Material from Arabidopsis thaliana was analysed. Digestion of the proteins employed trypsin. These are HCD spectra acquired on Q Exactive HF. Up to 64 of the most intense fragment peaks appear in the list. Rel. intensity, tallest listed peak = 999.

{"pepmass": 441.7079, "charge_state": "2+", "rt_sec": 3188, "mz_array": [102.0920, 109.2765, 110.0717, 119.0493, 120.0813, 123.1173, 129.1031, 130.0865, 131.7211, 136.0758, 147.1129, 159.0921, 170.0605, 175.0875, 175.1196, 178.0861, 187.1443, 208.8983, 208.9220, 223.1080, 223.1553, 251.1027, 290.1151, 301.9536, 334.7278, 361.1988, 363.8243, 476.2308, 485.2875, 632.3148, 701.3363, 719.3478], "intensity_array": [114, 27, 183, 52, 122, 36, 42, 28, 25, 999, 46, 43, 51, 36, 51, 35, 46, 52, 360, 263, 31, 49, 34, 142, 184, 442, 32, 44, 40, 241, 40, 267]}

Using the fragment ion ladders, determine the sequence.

Precursor m/z 441.7079, charge 2+, neutral mass 881.401 Da.

Here is the y series, read from the C-terminus and starting from water plus a proton (19.018):
y1 175.1196: +156.1018 = R
y2 361.1988: +186.0792 = W
y3 476.2308: +115.0320 = D
y? 632.3148: +156.0840 = possibly R, or G + V (order not shown)
y? 719.3478: +87.0330 = S
From the final y ion to the whole peptide (MH+): 163.06 = Y

Partial sequence: YS(156.0840 Da)DWR.

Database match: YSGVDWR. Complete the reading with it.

156.0840 = GV (calculated 156.090)
Peptide mass: 881.403 Da (calculated).

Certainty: near certain
What each peak is: 136.08 imm. Y | 361.20 y2 | 719.35 y6 | 223.11 a2 | 632.31 y5 | 175.12 y1 | 251.10 b2 | 476.23 y3 | 159.09 imm. W | 701.34 y6-H2O | 290.12 b3-H2O